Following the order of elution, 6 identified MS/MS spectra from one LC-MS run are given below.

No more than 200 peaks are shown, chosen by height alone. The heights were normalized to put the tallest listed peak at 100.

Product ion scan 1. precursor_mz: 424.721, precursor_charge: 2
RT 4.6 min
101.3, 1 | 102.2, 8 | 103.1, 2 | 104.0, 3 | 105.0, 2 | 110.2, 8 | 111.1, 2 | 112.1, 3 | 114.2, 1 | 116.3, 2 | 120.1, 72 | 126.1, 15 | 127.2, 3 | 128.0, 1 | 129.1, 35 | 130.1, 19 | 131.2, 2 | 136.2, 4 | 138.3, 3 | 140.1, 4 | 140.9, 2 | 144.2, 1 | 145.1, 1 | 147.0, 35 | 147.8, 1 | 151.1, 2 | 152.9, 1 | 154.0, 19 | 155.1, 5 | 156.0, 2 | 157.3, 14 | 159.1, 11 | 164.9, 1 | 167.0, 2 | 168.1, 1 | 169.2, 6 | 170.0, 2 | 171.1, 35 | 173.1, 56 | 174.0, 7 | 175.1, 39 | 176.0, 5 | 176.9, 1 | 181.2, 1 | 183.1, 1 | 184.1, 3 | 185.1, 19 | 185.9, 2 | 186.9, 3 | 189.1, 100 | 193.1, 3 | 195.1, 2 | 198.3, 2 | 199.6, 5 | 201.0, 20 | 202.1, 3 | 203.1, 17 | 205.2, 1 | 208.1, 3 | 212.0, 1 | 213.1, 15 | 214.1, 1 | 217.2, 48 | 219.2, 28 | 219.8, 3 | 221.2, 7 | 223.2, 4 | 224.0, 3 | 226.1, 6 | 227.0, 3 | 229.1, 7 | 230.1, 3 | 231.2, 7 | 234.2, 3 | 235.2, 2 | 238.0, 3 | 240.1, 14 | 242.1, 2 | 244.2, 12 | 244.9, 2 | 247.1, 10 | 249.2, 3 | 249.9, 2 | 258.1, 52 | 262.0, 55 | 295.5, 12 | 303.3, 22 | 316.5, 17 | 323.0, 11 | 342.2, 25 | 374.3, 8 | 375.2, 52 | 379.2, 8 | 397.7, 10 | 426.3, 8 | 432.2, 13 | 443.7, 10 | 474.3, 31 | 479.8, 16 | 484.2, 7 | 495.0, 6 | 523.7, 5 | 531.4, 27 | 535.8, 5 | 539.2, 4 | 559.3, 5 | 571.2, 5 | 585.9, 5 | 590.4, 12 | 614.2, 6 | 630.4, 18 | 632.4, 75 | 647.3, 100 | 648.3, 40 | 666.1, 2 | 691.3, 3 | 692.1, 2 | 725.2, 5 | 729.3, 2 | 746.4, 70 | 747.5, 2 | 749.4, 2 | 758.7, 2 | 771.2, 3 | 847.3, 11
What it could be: {"SETGVLDK": 0.99}
Chemical formula: C35H61N9O15; Share of listed intensity explained: 27%; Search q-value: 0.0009; Residues the ladder does not order: S1-E2, V5-L6, D7-K8
Assigned peaks: y2 262.0, y4 474.3, y5 531.4, y6 632.4, b2 217.2, y1-H2O 129.1, y2-H2O 244.2, a2 189.1, y3 or b4 375.2

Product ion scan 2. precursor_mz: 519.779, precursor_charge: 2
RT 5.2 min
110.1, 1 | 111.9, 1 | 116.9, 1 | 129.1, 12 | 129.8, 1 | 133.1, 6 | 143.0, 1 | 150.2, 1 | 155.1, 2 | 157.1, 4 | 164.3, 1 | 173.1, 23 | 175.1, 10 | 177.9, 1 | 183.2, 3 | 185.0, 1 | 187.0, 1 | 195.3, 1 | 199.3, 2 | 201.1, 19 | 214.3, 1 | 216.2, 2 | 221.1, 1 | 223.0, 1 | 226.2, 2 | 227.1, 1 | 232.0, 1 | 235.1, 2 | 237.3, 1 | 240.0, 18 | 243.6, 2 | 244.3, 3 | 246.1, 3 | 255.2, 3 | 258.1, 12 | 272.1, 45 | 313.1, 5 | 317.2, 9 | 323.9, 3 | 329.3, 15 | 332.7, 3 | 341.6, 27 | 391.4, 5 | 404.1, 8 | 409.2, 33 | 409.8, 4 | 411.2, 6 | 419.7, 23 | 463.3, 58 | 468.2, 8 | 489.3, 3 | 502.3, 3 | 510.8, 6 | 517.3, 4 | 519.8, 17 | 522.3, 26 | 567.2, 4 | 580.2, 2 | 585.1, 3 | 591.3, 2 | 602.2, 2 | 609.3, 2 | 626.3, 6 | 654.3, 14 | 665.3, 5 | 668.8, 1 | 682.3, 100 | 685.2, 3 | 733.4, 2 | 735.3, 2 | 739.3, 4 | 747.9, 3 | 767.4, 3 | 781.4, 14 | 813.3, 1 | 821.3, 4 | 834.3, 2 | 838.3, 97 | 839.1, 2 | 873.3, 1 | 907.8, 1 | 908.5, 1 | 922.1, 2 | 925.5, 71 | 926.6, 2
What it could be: {"ISGVC(cam)IHPR": 0.99}
Chemical formula: C44H75N15O12S; Share of listed intensity explained: 75%; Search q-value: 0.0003; Residues the ladder does not order: none
Assigned peaks: y1 175.1, y2 272.1, y3 409.2, y4 522.3, y5 682.3, y5++ 341.6, y6 781.4, y7 838.3, y7++ 419.7, y8 925.5, y8++ 463.3, b2 201.1, b3 258.1, b5 517.3, b7 767.4, y1-H2O 157.1, y5-NH3 665.3, b2-H2O 183.2, b3-H2O 240.0, a2 173.1, precursor-H2O++ 510.8, y8 M+1 926.6

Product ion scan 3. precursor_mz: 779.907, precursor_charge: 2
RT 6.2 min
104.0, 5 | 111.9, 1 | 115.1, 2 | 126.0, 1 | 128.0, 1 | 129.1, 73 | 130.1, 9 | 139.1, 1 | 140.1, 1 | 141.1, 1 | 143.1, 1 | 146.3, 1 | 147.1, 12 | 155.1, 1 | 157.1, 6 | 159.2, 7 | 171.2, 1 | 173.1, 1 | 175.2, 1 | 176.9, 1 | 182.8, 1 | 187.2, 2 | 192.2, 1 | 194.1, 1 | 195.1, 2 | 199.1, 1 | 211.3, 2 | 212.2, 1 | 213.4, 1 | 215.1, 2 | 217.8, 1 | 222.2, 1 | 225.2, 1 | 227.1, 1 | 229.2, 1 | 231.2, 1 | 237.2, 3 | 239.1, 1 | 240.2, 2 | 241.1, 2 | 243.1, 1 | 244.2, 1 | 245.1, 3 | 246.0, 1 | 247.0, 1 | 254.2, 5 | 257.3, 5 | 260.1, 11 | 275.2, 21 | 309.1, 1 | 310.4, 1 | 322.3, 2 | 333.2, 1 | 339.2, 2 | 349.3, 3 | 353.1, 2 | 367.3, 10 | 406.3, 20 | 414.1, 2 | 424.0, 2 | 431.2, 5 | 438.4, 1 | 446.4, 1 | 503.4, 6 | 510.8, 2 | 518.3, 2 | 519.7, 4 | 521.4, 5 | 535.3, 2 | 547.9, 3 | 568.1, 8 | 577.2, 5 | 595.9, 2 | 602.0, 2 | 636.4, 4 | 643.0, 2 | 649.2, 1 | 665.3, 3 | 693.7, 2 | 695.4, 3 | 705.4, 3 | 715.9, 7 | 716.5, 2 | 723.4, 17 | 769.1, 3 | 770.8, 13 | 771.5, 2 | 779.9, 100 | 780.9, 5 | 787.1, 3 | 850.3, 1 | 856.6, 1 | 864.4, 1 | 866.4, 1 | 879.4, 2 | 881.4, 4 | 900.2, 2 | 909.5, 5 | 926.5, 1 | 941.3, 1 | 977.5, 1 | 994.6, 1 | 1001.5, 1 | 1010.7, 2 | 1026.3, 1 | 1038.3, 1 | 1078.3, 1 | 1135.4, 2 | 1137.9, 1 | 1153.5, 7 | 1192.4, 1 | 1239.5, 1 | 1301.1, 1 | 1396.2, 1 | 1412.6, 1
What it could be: {"RPLPATSWEDMKK": 0.99}
Chemical formula: C69H111N19O20S; Share of listed intensity explained: 46%; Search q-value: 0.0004; Residues the ladder does not order: R1-P2, P4-A5
Assigned peaks: y1 147.1, y2 275.2, y3 406.3, y4 521.4, b2 254.2, b3 367.3, b5 535.3, b6 636.4, b7 723.4, b8 909.5, b10 1153.5, y2-H2O 257.3, b2-NH3 237.2, b3-H2O 349.3, b5-NH3 518.3, b7-H2O 705.4, a1 129.1, a3 339.2, a7 695.4, precursor-H2O++ 770.8, immonium M 104.0, immonium W 159.2

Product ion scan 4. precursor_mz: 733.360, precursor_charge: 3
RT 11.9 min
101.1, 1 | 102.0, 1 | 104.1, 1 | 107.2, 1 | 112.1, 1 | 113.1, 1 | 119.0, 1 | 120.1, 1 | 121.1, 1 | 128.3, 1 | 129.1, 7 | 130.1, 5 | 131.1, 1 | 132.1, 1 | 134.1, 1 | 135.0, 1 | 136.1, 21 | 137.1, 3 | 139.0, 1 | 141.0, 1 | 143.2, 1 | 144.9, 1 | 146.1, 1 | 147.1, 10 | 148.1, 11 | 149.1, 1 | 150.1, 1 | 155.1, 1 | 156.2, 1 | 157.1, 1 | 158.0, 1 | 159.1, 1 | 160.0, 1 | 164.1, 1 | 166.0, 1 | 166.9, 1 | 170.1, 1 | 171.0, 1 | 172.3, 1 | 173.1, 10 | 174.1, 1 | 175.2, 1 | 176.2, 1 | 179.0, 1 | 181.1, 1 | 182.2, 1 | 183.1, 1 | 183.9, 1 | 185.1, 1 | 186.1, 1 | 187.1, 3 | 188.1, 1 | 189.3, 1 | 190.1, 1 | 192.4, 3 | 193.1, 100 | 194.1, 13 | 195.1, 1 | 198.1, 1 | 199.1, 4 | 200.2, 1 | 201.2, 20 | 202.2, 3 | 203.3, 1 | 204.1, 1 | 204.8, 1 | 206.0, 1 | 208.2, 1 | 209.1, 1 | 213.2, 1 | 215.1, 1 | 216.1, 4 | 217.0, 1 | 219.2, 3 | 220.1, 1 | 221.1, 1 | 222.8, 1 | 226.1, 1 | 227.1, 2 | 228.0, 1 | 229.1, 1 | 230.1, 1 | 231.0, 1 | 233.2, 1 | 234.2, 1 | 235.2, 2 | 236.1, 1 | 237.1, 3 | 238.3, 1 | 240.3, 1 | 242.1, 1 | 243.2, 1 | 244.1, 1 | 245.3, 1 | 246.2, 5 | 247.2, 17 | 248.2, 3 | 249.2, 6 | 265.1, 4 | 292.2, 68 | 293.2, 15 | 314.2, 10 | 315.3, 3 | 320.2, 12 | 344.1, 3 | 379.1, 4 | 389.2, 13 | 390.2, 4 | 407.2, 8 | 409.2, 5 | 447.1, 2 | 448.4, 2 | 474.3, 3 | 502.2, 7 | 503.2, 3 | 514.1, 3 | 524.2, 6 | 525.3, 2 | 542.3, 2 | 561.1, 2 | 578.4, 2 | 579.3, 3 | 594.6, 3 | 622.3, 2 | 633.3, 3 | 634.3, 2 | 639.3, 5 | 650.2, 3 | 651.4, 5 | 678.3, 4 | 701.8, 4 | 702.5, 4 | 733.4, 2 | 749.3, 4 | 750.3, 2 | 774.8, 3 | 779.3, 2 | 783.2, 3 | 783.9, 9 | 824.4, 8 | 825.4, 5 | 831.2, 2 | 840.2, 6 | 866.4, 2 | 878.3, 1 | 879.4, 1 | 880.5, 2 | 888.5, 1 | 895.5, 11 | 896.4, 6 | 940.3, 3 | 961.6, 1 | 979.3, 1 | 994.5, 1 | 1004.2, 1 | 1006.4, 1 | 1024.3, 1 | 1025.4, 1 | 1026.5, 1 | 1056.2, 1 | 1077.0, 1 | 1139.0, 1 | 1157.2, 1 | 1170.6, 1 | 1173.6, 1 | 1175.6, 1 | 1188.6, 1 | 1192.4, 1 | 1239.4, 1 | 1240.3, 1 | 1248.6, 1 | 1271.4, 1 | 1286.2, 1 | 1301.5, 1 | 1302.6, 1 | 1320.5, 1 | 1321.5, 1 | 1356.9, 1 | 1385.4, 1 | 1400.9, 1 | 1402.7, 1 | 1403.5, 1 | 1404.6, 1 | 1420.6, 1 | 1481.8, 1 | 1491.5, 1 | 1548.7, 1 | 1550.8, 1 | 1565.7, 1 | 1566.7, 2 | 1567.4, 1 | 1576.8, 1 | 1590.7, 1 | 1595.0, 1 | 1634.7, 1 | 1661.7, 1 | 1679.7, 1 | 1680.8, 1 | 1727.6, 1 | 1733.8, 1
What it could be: {"FEELLPQVC(cam)WLVM(ox)ENFK": 0.90}
Chemical formula: C102H152N22O28S2; Share of listed intensity explained: 9%; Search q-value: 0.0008; Residues the ladder does not order: F1-L5, P6-L11, V12-F16
Assigned peaks: y1 147.1, y6 783.2, y12 1566.7, y12++ 783.9, y1-H2O 129.1, b3-NH3 389.2, a2 249.2

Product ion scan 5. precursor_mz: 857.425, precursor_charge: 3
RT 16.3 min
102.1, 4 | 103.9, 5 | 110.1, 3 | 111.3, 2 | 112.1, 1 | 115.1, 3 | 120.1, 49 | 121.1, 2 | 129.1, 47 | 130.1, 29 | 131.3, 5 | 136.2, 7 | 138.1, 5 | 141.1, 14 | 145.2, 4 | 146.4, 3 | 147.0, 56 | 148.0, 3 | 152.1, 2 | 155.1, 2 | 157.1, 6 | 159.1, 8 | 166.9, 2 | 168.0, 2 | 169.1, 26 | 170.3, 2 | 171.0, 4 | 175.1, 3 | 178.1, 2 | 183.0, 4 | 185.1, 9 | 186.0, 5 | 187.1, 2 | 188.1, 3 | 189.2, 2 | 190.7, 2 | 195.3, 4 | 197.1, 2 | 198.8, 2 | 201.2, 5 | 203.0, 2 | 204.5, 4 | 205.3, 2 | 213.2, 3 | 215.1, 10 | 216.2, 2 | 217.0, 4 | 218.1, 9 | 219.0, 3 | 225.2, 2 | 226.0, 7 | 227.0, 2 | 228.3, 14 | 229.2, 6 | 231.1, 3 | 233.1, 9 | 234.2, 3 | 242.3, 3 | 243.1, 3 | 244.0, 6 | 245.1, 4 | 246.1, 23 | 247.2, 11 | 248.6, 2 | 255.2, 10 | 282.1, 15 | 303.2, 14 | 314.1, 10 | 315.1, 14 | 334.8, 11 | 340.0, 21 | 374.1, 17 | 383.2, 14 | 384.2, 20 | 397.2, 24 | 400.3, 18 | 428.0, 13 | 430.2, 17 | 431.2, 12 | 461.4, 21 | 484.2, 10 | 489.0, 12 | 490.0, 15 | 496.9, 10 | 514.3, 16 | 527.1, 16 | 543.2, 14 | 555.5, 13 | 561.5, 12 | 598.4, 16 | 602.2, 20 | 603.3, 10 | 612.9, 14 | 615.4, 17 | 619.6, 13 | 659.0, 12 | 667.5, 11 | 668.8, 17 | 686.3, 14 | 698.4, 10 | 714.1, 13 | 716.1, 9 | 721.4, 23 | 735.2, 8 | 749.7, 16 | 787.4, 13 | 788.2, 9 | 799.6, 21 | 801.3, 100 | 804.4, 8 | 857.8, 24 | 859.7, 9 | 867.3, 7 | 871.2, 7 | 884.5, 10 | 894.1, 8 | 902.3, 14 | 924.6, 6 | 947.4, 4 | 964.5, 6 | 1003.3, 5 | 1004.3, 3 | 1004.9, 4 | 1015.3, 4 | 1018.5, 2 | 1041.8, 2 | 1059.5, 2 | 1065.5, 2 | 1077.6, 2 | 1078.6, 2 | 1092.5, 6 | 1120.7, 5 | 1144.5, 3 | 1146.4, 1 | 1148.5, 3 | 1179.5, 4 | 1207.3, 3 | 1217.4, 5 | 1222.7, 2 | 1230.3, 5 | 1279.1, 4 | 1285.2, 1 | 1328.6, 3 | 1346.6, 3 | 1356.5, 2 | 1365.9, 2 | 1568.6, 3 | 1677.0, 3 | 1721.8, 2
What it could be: {"DRELTADSDVDEFLDKFLSAGVK": 0.99}
Chemical formula: C112H176N28O41; Share of listed intensity explained: 36%; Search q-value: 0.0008; Residues the ladder does not order: D1-E3, S8-D9, F17-L18
Assigned peaks: y1 147.0, y2 246.1, y3 303.2, y4 374.1, y5 461.4, y5++ 231.1, y7 721.4, y9 964.5, y10 1077.6, y11++ 612.9, y13++ 735.2, b3++ 201.2, b4 514.3, b5 615.4, b6 686.3, b7 801.3, b9 1003.3, b11 1217.4, b12 1346.6, b15 1721.8, y1-H2O 129.1, b2-NH3 255.2, b3-H2O 383.2, b3-NH3 384.2, b12-H2O 1328.6, immonium F 120.1, b9 M+1 1004.3, y10 M+1 1078.6

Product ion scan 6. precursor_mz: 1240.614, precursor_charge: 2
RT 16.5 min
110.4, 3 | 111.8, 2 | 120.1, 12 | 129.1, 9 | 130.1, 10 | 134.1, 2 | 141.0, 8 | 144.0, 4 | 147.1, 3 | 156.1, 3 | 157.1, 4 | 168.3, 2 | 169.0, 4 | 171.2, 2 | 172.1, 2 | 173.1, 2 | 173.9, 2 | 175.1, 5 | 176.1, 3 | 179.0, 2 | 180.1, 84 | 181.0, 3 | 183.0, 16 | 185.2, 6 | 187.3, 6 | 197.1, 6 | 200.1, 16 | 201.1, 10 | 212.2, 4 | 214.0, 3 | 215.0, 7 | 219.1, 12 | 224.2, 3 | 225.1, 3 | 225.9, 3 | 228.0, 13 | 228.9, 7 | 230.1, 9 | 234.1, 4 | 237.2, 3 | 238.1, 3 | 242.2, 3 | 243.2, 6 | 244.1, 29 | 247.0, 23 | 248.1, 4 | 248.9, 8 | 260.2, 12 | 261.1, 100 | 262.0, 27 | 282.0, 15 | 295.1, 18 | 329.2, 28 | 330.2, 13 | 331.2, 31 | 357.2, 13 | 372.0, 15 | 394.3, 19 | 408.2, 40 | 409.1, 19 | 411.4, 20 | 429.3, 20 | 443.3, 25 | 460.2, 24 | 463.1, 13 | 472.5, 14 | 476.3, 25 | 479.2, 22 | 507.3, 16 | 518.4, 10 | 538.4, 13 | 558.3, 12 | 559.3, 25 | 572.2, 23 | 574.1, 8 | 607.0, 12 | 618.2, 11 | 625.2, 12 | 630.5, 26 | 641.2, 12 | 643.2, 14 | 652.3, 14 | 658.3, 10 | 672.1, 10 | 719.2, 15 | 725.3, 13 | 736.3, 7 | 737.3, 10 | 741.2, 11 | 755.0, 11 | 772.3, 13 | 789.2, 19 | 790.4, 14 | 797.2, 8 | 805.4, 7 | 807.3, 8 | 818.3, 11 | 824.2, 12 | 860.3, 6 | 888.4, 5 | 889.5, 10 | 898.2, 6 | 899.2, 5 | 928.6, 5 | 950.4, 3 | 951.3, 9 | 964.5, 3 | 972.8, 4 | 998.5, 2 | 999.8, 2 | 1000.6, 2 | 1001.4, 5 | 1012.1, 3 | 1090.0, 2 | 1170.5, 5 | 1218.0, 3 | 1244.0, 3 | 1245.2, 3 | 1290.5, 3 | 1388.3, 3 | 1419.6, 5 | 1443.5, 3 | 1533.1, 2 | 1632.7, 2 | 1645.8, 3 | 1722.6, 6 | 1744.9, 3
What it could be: {"LM(ox)FVNDVNLENSSLEEAVEALK": 0.99}
Chemical formula: C107H174N26O39S; Share of listed intensity explained: 30%; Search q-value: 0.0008; Residues the ladder does not order: L1-M2, N5-D6, N8-S13
Assigned peaks: y1 147.1, y2 260.2, y3 331.2, y4 460.2, y5 559.3, y6 630.5, y8 888.4, y9 1001.4, y15 1645.8, y16 1744.9, b2 261.1, b3 408.2, b4 507.3, b6 736.3, y1-H2O 129.1, y1-NH3 130.1, y2-H2O 242.2, y4-NH3 443.3, b6-NH3 719.2, b7-NH3 818.3, a4 479.2, a7 807.3, immonium F 120.1

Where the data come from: Enzyme used for proteolysis: trypsin. Spectra were acquired on Orbitrap Fusion Lumos. MS2 resolution: low (0.5 m/z tolerance).